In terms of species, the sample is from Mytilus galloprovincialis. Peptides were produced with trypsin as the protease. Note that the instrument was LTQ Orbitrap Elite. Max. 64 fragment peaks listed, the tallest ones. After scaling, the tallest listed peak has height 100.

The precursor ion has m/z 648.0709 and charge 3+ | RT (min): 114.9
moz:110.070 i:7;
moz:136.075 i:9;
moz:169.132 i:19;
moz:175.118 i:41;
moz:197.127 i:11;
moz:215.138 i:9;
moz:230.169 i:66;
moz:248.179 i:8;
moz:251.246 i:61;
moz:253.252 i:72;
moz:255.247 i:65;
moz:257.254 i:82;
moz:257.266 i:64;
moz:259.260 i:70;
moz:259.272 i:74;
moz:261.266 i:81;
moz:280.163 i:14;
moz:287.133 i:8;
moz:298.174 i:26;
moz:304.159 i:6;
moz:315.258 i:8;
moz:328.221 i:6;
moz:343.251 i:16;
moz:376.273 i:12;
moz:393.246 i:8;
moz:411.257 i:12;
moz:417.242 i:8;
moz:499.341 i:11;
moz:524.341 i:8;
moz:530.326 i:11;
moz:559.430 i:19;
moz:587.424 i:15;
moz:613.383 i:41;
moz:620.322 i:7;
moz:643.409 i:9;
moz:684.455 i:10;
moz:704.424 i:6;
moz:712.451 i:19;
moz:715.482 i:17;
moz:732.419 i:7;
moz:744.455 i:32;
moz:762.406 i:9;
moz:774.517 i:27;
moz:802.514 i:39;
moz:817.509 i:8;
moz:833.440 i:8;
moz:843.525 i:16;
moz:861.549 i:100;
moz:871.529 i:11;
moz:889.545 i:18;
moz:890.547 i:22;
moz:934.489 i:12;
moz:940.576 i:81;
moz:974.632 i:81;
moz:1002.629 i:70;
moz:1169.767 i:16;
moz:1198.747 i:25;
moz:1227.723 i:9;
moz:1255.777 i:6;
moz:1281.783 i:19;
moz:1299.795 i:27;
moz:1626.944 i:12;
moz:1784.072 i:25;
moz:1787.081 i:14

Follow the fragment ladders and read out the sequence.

Given a precursor m/z of 648.0709 and a charge of 3+, the neutral mass equals 1941.191 Da.

y ions: C-terminus first, starting mass water plus a proton (19.018):
y1 175.118: +156.100 = R
y2 304.159: +129.041 = E
y3 417.242: +113.083 = L/I
y4 530.326: +113.084 = L/I
y5 643.409: +113.083 = L/I
y6 744.455: +101.046 = T
y7 843.525: +99.070 = V
y8 940.576: +97.051 = P
y? 1227.723: +287.147 = perhaps M + R (order unknown)
Going from the last y ion to the whole peptide (MH+): 714.48 = perhaps K(+229.16) + Q, after taking off the terminal +229.16 (order unknown)

b series, read from the N-terminus, starting from a proton (1.007):
b1 587.424: +586.417 = K(+229.16) with the terminal +229.16
b2 715.482: +128.058 = Q
b3 802.514: +87.032 = S
b4 889.545: +87.031 = S
b5 1002.629: +113.084 = L/I
b7 1198.747: +196.118 = perhaps P + V (order unknown)
b8 1299.795: +101.048 = T

Peptide: [+229.1629]-K[+229.1629]QSSIPVTIIIER | calculated mass: 1941.203 Da. Telling L from I takes more than these masses.

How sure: confident, 99%
Explained peaks: y_1 at 175.118, y_2 at 304.159, y_3 at 417.242, y_4 at 530.326, y_5 at 643.409, y_6 at 744.455, y_7 at 843.525, y_8 at 940.576, y_11 at 1227.723, b_1 at 587.424, b_2 at 715.482, b_3 at 802.514, b_4 at 889.545, b_5 at 1002.629, b_7 at 1198.747, b_8 at 1299.795, y_2-17 at 287.133, b_3-17^2+ at 393.246, b_4-18 at 871.529, b_8-18 at 1281.783, a_1 at 559.430, a_3 at 774.517, a_4 at 861.549, a_5 at 974.632, internal SIP-18 at 280.163, internal SIP at 298.174, internal TII at 328.221, internal IPVT at 411.257, internal PVTII at 524.341, tag ion at 230.169